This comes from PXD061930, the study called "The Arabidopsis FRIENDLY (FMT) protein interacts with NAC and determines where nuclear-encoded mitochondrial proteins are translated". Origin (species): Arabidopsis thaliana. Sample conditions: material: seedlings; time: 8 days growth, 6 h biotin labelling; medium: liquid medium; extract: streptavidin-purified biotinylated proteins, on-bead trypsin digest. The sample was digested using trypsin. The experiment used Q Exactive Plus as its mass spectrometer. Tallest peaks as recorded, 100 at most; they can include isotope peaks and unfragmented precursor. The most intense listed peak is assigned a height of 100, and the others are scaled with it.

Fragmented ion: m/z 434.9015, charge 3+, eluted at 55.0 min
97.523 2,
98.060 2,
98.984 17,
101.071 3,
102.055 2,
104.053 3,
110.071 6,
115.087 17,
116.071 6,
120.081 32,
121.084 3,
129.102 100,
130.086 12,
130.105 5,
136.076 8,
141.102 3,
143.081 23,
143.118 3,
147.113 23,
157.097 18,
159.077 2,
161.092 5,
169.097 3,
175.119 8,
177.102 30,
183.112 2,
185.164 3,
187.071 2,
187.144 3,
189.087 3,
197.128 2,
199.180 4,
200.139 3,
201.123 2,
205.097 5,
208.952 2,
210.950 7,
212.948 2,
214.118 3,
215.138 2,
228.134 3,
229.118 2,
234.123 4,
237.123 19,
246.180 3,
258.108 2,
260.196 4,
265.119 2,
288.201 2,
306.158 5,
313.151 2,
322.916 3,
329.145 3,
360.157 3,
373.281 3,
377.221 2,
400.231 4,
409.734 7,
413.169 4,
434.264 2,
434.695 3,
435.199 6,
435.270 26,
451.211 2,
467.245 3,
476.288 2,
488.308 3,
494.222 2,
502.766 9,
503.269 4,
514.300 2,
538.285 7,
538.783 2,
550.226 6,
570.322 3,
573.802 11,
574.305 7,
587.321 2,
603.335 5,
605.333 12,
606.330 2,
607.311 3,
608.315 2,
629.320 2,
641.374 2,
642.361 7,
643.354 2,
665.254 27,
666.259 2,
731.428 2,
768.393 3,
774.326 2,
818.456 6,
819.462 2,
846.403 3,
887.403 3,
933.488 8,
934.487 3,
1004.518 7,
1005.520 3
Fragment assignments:
- 129.10: a2
- 147.11: y1
- 157.10: b2
- 130.09: y1-NH3
- 573.80: y11 2+
- 502.77: y9 2+
- 933.49: y8
- 538.29: y10 2+
- 574.31: y11 2+ isotope
- 1004.52: y9
- 409.73: y7 2+
- 818.46: y7
- 130.11: a2 isotope
- 603.34: y5
- 260.20: y2
- 503.27: y9 2+ isotope
- 228.13: b3
- 187.14: y3 2+
- 934.49: y8 isotope
- 467.25: y8 2+
- 214.12: int AAA
- 373.28: y3
- 200.14: a3
- 329.15: int AAAD
- 488.31: y4
- 1005.52: y9 isotope
- 538.78: y10 2+ isotope
- 731.43: y6
- 819.46: y7 isotope
- 258.11: int AAD
Possible peptides:
1. GVAAADSKDDLLK 0.99
Modified residues: none | Theoretical neutral mass: 1301.6827 Da | Mass error: -0.0 ppm | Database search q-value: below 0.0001